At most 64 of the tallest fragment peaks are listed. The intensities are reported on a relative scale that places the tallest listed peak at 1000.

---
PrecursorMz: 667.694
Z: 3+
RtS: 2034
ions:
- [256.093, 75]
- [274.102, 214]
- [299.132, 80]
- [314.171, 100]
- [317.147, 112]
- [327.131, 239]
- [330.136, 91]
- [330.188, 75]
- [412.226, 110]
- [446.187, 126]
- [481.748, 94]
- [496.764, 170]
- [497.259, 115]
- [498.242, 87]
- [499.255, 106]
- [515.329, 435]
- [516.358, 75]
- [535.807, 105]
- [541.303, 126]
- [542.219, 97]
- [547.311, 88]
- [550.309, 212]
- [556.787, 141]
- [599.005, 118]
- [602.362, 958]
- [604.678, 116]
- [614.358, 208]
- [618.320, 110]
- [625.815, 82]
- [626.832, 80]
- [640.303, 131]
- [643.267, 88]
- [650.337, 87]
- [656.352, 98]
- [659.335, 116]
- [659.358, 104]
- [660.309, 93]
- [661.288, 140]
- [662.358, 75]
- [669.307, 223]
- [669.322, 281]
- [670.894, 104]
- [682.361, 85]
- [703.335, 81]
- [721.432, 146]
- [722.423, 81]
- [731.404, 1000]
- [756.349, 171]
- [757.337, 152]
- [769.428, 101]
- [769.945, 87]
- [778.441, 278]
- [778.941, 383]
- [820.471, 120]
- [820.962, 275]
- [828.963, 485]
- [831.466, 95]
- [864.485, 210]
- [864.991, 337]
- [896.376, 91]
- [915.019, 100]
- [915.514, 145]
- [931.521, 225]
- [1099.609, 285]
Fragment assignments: b3-H2O (256.093) | b3 (274.102) | internal TNT-H2O (299.132) | internal TNT (317.147) | b4-H2O (327.131) | b5 (446.187) | y5 (515.329) | y11-H2O++ (541.303) | b6-H2O (542.219) | y11++ (550.309) | y6 (602.362) | y12++ (614.358) | b13-H2O++ (626.832) | b7-H2O (643.267) | y13++ (670.894) | y7 (731.404) | b8-H2O (756.349) | b8-NH3 (757.337) | y15-H2O++ (769.428) | y15++ (778.441) | y15++ 13C (778.941) | y16++ (828.963) | y17++ (864.485) | y17++ 13C (864.991) | y18++ (915.019) | y18++ 13C (915.514) | y9 (931.521) | y11 (1099.609)
Peptide: GDTATNTLKPATVESGAIVR
Posterior probability: 0.99
Modified residues: none
Formula: C84H145N25O31
Calculated monoisotopic mass: 2000.0538 Da
Cleavages seen: 11 of 19

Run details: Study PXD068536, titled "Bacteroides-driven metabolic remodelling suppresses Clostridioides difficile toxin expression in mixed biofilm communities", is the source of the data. Species: Phocaeicola dorei CL02T00C15. Sample details: strain: CL02T00C15; medium: SAB+ broth. The sample was digested using trypsin. These spectra were measured on timsTOF Pro.